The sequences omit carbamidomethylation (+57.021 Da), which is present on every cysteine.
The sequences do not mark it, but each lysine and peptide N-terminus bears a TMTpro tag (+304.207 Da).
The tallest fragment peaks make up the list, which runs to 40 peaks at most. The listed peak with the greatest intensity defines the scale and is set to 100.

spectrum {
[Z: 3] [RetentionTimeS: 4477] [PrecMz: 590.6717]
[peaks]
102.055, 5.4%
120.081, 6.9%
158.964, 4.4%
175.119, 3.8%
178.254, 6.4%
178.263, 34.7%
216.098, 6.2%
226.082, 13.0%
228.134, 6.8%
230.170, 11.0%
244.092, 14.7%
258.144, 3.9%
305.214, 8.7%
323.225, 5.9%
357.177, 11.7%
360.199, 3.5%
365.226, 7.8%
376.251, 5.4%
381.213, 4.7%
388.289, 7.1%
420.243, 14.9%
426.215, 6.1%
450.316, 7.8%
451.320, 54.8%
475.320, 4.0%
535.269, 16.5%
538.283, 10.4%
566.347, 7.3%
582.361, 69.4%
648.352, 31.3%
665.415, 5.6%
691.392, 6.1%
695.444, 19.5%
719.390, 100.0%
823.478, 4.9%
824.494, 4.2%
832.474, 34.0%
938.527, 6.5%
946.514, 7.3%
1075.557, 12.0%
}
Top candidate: N[+0.9840]DIAINELMK, almost certain, 99%
PTMs: deamidation on N1
Elemental formula: C65[13C]14H134N14[15N]4O24S
Calculated mass: 1768.9890 Da
Mass error: +2.4 ppm
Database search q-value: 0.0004
Source protein: 26S proteasome non-ATPase regulatory subunit 7 (Psmd7, P26516)
Order taken from the database: none
Assigned peaks: {"102.055": "E immonium", "216.098": "internal NE-CO", "226.082": "internal NE-H2O", "228.134": "internal IN", "244.092": "internal NE", "305.214": "whole tag", "357.177": "internal INE", "420.243": "b1", "451.320": "y1", "535.269": "b2", "582.361": "y2", "648.352": "b3", "691.392": "a4", "695.444": "y3", "719.390": "b4", "824.494": "y4", "832.474": "b5", "938.527": "y5", "946.514": "b6", "1075.557": "b7"}

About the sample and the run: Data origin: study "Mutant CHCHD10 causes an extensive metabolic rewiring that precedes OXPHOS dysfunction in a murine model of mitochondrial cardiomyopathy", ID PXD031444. The material is from Mus musculus. The proteins were cleaved with trypsin. For these measurements the instrument was Orbitrap Fusion Lumos and fragmentation was done by HCD.